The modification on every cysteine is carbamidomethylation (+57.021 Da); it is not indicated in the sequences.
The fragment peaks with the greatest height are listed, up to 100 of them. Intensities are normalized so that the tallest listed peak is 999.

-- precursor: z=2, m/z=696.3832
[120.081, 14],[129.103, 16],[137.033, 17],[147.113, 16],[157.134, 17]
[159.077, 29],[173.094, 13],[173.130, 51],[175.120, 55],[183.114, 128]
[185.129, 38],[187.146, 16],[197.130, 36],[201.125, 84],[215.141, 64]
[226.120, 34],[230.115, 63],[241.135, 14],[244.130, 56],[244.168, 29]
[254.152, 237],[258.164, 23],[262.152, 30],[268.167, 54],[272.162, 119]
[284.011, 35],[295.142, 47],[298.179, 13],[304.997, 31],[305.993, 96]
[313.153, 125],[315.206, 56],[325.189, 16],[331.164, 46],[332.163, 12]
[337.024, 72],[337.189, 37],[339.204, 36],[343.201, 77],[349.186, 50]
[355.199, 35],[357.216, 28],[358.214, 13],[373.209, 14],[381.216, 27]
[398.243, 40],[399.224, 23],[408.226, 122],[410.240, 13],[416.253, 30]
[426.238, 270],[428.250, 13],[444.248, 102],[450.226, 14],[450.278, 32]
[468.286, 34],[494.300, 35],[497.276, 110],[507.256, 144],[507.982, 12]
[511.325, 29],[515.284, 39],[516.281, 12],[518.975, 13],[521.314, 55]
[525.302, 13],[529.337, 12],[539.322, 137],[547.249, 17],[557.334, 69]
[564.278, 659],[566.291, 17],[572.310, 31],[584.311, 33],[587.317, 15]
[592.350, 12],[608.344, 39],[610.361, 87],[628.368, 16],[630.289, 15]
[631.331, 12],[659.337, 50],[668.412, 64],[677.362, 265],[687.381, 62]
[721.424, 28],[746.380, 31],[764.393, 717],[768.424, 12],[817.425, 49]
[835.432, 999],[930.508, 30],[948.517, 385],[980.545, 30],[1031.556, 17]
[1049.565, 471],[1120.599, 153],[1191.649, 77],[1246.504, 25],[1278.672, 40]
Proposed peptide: LSAATLASLGGTSSR
Estimated probability: 0.99
Calculated monoisotopic mass: 1390.7416 Da
Precursor error: +7.4 ppm
Intensity explained: 79%
Cleavages seen: 13 of 14
Taxon: Homo sapiens
Annotation: y1 (175.12), y2 (262.15), y3 (349.19), y5 (507.26), y6 (564.28), y7 (677.36), y8 (764.39), y9 (835.43), y10 (948.52), y11 (1049.57), y12 (1120.60), y13 (1191.65), y14 (1278.67), b2 (201.13), b3 (272.16), b4 (343.20), b5 (444.25), b6 (557.33), b7 (628.37), y6-NH3 (547.25), y8-H2O (746.38), y9-H2O (817.43), y10-H2O (930.51), y11-H2O (1031.56), y11-H2O²⁺ (516.28), y13-H2O²⁺ (587.32), y14-NH3²⁺ (631.33), b2-H2O (183.11), b3-H2O (254.15), b4-H2O (325.19), b5-H2O (426.24), b6-H2O (539.32), b7-H2O (610.36), a2 (173.13), a3 (244.17), a4 (315.21), a5 (416.25), a6 (529.34), prec-H2O²⁺ (687.38), internal LA-CO (157.13), internal SA (159.08), internal AT (173.09), internal LA (185.13), internal TL-CO (187.15), internal TL-H2O (197.13), internal TL (215.14), internal AAT-H2O (226.12), internal SAA (230.12), internal AAT (244.13), internal SAAT (331.16), internal AATL (357.22), internal TLAS (373.21)

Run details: Derived from Homo sapiens. Fragmentation method: HCD.